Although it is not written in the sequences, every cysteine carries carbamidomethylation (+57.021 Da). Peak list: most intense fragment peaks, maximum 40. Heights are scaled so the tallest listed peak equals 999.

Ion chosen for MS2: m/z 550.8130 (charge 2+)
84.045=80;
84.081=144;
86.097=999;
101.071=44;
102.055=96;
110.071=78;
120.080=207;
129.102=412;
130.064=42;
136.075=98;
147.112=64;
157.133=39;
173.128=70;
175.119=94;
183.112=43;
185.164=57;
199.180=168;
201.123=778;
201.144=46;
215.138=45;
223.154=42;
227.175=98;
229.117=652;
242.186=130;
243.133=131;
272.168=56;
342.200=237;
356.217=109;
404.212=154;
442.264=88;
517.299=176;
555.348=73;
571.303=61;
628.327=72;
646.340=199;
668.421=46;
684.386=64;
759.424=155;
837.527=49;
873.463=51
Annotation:
ion	m/z
y4	404.212
y5	517.299
y6	646.340
y7	759.424
b2	229.117
b3	342.200
y6-H2O	628.327
a2	201.123
int LL-CO	199.180
int LE-CO	215.138
int LL	227.175
int LK	242.186
int LE	243.133
int LLE	356.217
int ELKA	442.264
Imm-E-H2O	84.045
Imm-K-NH3	84.081
Imm-L/I	86.097
Imm-E	102.055
Putative IDs:
1. DLLLELKAEG - near certain, 99%
Modified residues: none; Precursor mass error: -0.9 ppm; Backbone bonds with an ion: 5 of 9; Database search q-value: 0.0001; Protein match: UvrABC system protein B (uvrB, A0ABM5M1J6); Residues: 652-661; Organism: Bacillus atrophaeus; Observed mass: 1099.611 Da; Order taken from the database: D1-L2, K7-G10

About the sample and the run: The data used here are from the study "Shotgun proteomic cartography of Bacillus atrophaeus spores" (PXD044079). Species sampled: Bacillus atrophaeus ATCC 9372. Sample conditions: strain: ATCC 9372; material: spores; extract: SDS-PAGE single band, trypsin digest. Protein cleavage by trypsin. Data acquired on Q Exactive HF.